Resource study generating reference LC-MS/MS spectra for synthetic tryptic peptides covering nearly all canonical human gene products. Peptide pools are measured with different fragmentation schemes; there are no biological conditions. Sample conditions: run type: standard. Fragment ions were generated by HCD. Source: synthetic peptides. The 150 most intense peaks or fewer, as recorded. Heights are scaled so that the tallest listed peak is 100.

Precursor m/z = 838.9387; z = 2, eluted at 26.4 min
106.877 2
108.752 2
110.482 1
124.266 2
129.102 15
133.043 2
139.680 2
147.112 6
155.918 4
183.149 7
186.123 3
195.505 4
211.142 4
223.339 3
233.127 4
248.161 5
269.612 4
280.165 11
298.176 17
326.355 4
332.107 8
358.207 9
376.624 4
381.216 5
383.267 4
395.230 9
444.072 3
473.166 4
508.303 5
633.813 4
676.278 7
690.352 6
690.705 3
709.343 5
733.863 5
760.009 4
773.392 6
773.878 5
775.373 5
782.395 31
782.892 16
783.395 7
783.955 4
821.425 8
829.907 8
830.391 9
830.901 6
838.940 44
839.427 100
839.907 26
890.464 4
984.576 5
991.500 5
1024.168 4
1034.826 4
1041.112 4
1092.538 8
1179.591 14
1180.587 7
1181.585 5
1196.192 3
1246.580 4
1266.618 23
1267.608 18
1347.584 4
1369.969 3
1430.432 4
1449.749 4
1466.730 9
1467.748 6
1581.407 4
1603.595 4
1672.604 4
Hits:
1) LPSISSTTC(cam)GRQLEK: high
Modifications: carbamidomethylation on C9; Elemental formula: C69H121N21O25S; Theoretical neutral mass: 1675.8563 Da; Share of listed intensity explained: 43%; Cleavages seen: 9 of 14; Precursor neutral mass: 1675.863 Da; Order not fixed by the main ion series: C9-E14
Annotated peaks: 147.11 = y1 | 890.46 = y7 | 991.50 = y8 | 1092.54 = y9 | 1179.59 = y10 | 1266.62 = y11 | 633.81 = y11++ | 690.35 = y12++ | 1466.73 = y13 | 733.86 = y13++ | 782.40 = y14++ | 211.14 = b2 | 298.18 = b3 | 129.10 = y1-H2O | 773.39 = y14-H2O++ | 773.88 = y14-NH3++ | 280.17 = b3-H2O | 183.15 = a2 | 838.94 = precursor++ | 133.04 = immonium C(cam) | 782.89 = y14++ isotope | 783.40 = y14++ 2nd isotope | 1180.59 = y10 isotope | 1181.59 = y10 2nd isotope